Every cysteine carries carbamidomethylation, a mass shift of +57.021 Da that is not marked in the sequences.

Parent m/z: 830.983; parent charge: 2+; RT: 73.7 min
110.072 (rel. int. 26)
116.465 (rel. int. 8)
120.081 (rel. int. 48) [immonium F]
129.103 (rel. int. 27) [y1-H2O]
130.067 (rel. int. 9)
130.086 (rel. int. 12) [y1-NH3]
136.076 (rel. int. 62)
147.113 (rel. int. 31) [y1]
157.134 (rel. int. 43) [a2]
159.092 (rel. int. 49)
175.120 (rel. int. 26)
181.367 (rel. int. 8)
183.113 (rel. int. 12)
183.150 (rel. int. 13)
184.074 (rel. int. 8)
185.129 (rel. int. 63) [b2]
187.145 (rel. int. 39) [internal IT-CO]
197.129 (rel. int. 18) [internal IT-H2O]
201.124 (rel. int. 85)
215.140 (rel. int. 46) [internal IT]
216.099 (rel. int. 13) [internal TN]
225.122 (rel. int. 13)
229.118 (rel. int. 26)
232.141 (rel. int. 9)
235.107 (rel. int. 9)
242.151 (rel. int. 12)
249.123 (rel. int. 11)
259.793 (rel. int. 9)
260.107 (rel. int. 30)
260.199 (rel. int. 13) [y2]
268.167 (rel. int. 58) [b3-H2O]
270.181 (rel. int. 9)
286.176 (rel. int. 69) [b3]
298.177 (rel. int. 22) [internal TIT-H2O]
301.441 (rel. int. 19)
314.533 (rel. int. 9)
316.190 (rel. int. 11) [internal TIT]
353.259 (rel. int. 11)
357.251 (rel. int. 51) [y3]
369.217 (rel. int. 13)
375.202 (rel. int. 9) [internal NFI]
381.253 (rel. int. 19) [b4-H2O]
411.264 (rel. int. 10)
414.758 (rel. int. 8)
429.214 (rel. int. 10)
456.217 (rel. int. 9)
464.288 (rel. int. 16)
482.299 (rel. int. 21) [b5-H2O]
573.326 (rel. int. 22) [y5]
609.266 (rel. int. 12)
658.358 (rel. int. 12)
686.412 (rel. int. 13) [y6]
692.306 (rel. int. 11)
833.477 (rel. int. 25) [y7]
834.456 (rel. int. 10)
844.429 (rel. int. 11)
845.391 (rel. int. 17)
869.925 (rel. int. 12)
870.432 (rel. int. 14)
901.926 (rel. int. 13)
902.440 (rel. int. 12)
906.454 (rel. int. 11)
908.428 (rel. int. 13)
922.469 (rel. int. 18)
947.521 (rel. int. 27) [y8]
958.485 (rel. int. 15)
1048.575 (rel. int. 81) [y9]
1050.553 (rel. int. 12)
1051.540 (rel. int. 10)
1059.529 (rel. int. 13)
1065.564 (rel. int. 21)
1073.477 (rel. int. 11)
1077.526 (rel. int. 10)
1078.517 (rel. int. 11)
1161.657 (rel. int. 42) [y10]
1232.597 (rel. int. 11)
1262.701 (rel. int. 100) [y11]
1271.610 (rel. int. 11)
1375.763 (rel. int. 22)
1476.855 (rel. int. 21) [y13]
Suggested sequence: AITITITNFITDPLK
Assignment confidence: very high
Not ruled out: none close
PTMs: none
Chemical formula: C77H129N17O23
Theoretical neutral mass: 1659.9447 Da
Intensity explained: 53%
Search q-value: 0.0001
Source protein: Chloride channel CLIC-like protein 1 (clcc1, A0A2R8Q3S9)
Location: 325-339
Organism: Danio rerio

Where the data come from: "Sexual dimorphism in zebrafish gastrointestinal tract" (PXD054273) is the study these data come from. The sample is from Danio rerio. Recorded for this sample: material: gastrointestinal tract. Digestion was done with trypsin. Mass spectrometer: Q Exactive HF. Fragmentation method: HCD.